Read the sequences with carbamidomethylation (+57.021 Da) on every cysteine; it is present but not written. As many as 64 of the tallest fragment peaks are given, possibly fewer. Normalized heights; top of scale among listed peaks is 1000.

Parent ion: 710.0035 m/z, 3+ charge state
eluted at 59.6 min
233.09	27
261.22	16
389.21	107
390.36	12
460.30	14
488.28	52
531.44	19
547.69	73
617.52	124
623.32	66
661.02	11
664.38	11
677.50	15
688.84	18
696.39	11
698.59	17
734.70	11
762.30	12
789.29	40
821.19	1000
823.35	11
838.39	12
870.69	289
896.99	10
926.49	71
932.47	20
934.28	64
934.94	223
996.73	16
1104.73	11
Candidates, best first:
  FIQVPENM(ox)SIEEGRFCR | 0.90
Mods: oxidation on M8; Formula: C91H142N26O29S2; Theoretical neutral mass: 2126.9877 Da; Mass error: +0.4 ppm; Explained intensity: 74%; Bond coverage: 3 of 16; Taxon: Mus musculus; Neutral mass: 2126.989 Da; Order not fixed by the main ion series: F1-I2, P5-R17
Peaks accounted for: a2 = 233.09; b3 = 389.21; b3 isotope = 390.36; y13+++ = 547.69; y15-H2O+++ = 617.52; y15+++ = 623.32; y13++ = 821.19; y14++ = 870.69; y15++ = 934.28

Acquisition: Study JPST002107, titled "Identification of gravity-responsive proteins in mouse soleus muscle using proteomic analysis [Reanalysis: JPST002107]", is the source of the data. Organism: Mus musculus. Recorded for this sample: strain: C57BL/6J; material: soleus muscle; treatment: hypergravity. The protease here was trypsin. What were the spectra measured on? LTQ Orbitrap Elite. Fragment m/z values are accurate only to about 0.5.